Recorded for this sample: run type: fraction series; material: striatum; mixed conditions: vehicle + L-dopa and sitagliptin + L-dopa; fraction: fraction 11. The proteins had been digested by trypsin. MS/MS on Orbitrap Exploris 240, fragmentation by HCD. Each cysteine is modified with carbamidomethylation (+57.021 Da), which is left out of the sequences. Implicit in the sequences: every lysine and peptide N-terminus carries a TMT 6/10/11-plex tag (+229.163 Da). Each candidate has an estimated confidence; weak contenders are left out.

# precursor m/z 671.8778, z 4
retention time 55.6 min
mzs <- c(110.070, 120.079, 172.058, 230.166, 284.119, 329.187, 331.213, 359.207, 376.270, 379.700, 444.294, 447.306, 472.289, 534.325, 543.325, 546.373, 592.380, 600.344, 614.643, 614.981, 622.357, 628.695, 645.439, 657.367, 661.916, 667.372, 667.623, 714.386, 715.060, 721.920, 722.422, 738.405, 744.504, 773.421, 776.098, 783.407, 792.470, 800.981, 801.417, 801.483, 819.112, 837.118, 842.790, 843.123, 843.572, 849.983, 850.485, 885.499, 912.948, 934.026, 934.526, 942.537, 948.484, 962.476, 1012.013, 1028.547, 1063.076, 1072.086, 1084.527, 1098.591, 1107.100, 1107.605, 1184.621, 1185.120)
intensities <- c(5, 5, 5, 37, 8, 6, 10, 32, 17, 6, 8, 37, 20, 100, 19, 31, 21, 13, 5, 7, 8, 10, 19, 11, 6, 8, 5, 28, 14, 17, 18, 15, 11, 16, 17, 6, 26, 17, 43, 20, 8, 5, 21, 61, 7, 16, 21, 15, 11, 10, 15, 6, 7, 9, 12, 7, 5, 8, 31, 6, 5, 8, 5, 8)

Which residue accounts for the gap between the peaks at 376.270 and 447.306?
For a gap of 71.036, the match is alanine (A), with residue mass 71.037.

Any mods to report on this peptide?
Modifications to report: none.

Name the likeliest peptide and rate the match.
ELAGGGSPADGGFRPSRVVVVAK [confident, 99%]

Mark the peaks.
y1 = 376.270, y2 = 447.306, y3 = 546.373, y4 = 645.439, y5 = 744.504, y6 = 843.572, y9++ = 592.380, y13++ = 800.981, y13+++ = 534.325, y16++ = 942.537, y16+++ = 628.695, y21++ = 1107.100, y21+++ = 738.405, y22+++ = 776.098, b1 = 359.207, b2 = 472.289, b3 = 543.325, b4 = 600.344, b5 = 657.367, b6 = 714.386, b7 = 801.417, b10 = 1084.527, b17+++ = 614.643, y10-NH3++ = 661.916, y13-NH3++ = 792.470, y14-NH3++ = 849.983, y15-NH3++ = 885.499, y16-NH3++ = 934.026, y20-NH3++ = 1063.076, y21-NH3++ = 1098.591, b7-H2O = 783.407, b17-NH3++ = 912.948, b18-NH3++ = 962.476, b19-NH3++ = 1012.013, a1 = 331.213, a2 = 444.294, a7 = 773.421, precursor-H2O++++ = 667.372, precursor-NH3++++ = 667.623, PAD internal = 284.119, Imm-F = 120.079, intact tag = 230.166, b17+++ iso1 = 614.981, y13++ iso1 = 801.483, y14-NH3++ iso1 = 850.485, y16-NH3++ iso1 = 934.526, y21++ iso1 = 1107.605

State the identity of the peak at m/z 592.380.
The ion observed at m/z 592.380 is y9++. It represents the last 9 residues (PSRVVVVAK), charge 2+.